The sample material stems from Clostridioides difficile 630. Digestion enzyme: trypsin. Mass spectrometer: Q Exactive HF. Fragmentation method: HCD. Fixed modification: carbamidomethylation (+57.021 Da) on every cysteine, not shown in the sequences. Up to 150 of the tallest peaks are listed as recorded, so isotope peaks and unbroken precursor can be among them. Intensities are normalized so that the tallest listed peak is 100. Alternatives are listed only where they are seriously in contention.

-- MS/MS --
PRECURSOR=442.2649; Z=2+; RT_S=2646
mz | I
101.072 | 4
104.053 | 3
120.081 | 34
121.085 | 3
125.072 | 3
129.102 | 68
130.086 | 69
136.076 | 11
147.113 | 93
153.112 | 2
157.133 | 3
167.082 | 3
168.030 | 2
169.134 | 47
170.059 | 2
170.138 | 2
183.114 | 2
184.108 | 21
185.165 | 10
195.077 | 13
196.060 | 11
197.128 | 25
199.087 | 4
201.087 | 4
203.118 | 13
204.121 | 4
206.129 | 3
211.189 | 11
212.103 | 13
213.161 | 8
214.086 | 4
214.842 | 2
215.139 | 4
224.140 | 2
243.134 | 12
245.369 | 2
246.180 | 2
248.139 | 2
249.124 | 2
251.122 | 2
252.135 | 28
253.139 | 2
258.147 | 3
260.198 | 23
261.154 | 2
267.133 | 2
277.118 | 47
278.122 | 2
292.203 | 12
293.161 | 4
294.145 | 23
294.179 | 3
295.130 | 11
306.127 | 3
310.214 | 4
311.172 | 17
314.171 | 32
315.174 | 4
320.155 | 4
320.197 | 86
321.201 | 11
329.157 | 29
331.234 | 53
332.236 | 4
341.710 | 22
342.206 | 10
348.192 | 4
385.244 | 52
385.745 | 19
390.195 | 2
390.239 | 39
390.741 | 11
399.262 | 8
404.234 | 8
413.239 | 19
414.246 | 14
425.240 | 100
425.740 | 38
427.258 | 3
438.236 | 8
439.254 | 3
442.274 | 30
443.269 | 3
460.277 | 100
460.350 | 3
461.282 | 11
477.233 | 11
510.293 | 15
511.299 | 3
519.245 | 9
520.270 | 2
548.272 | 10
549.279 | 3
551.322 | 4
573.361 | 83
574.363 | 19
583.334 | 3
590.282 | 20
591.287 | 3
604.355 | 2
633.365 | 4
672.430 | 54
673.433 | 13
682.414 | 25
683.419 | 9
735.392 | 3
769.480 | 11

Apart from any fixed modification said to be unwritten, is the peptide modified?
No reportable modification.

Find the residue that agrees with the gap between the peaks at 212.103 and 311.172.
Spacing 99.069 -> valine (V), residue mass 99.068.

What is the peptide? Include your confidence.
NPVIEAIK
Certainty: firm, 99%

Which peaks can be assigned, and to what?
y4: 460.277
y1: 147.113
y5: 573.361
y1-NH3: 130.086
y1-H2O: 129.102
y6: 672.430
y3: 331.234
y7²⁺: 385.244
internal PV-CO: 169.134
internal IEA: 314.171
internal PV: 197.128
b3-NH3: 294.145
y2: 260.198
a2: 184.108
y5 isotope: 574.363
y7²⁺ isotope: 385.745
internal VIEA: 413.239
b3: 311.172
internal PVIEA: 510.293
y6 isotope: 673.433
b2: 212.103
b2-NH3: 195.077
internal IE: 243.134
y7: 769.480
y4 isotope: 461.282
internal VI-CO: 185.165
internal VI: 213.161
internal EA: 201.087
y3 isotope: 332.236
internal PVI: 310.214
internal IE-CO: 215.139
b3-H2O: 293.161
internal IEA isotope: 315.174
internal IEAI: 427.258
internal PVIEA isotope: 511.299
internal PVIE: 439.254
internal PV-CO isotope: 170.138

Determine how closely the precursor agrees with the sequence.
The theoretical value, m/z 442.2660, yields a relative error of -2.5 ppm.

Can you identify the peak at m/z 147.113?
Peak m/z 147.113 -> y1: the last residue (K), charge 1+.

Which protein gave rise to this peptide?
tRNA/rRNA methyltransferase, TrmH family, group3 (CD630_00550, Q18CE0), residues 11 to 18.

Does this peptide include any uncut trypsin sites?
Missed sites: 0.